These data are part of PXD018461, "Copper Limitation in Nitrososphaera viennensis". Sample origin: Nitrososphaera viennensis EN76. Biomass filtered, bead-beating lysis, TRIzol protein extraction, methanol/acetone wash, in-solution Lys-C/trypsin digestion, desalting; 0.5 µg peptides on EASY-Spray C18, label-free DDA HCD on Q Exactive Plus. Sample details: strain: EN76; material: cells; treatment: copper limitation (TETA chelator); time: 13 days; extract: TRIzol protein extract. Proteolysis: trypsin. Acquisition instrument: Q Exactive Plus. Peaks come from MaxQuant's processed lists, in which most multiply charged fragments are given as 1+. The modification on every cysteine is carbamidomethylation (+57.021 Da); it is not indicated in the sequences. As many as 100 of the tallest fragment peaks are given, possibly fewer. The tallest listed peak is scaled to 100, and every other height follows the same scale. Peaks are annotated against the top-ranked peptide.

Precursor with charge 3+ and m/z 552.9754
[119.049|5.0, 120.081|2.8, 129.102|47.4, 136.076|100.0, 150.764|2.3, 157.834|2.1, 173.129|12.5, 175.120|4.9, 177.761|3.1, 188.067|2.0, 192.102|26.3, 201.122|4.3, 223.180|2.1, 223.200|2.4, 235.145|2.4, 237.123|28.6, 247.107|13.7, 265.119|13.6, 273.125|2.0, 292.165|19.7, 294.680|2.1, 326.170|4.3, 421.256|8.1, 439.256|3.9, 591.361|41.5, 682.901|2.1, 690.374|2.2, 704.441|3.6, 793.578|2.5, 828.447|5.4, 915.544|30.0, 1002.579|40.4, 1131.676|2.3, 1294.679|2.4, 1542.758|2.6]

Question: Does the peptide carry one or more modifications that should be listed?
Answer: None.

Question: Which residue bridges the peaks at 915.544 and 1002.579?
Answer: Here the gap is 87.035, a match for serine (S) with its residue mass of 87.032.

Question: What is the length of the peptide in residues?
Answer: The peptide has 14 residues.

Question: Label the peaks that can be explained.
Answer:
120.081 immonium F
136.076 immonium Y
173.129 internal TV-CO
175.120 y1
201.122 internal TV
237.123 a2
247.107 b2-H2O
265.119 b2
292.165 internal YK
421.256 y3
591.361 y5
704.441 y6
915.544 y8
1002.579 y9

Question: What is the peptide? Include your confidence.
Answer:
1) YTVYKSPNIGIFVR (secure)

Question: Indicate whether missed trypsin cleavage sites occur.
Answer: 1 found, after K5.

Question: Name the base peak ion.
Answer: The peak at m/z 136.076 comes from immonium Y, that is, the immonium ion of tyrosine.